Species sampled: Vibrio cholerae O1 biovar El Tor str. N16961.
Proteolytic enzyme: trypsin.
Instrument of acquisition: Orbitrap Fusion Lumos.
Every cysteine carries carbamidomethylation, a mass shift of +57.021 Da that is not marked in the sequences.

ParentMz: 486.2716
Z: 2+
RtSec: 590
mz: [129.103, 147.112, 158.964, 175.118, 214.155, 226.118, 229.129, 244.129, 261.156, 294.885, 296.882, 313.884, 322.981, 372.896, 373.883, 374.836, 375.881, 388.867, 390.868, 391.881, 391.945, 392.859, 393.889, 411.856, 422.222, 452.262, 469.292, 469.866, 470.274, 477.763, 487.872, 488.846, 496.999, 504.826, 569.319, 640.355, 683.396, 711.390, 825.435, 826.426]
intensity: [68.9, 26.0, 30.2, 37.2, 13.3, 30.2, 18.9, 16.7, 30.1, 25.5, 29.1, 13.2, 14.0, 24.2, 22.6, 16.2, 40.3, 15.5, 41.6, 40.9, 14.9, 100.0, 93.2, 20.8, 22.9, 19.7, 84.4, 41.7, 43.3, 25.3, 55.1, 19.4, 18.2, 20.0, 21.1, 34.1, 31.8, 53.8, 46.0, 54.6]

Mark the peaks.
y1 +K at 147.112; y2 +N at 261.156; b5 at 569.319; b6 +A at 640.355; b7 +A at 711.390; b8 +N at 825.435; y1-H2O at 129.103; y2-NH3 at 244.129; a7 at 683.396; precursor-NH3^2 at 477.763

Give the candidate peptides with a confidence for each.
1. IRNGQAANK | 0.99